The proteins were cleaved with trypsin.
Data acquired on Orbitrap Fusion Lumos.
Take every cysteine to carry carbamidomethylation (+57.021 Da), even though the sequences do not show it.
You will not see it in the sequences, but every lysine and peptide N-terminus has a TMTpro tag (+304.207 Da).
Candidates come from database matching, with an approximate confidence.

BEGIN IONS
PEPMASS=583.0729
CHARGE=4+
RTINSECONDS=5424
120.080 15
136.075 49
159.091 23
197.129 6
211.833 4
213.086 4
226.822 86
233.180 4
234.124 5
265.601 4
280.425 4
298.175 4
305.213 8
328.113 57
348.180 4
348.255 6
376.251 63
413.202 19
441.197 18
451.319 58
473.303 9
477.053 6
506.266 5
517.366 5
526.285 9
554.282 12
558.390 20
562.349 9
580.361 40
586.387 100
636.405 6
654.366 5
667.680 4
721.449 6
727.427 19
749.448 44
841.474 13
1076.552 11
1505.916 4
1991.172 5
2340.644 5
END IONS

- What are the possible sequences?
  {"APLYPDDILWNFEK": "99%"}

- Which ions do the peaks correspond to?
  y1 (451.319), y2 (580.361), y3 (727.427), y4 (841.474), b1 (376.251), b2 (473.303), b3 (586.387), b4 (749.448), b7 (1076.552), y2-H2O (562.349), a1 (348.255), a3 (558.390), internal PD (213.086), internal PDD (328.113), internal PDDI (441.197), internal PDDIL (554.282), imm(F) (120.080), imm(Y) (136.075), imm(W) (159.091), whole tag (305.213)

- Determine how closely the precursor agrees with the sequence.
  The calculated m/z equals 583.0736; accordingly, the error equals -1.1 ppm.

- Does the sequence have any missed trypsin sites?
  Zero missed sites.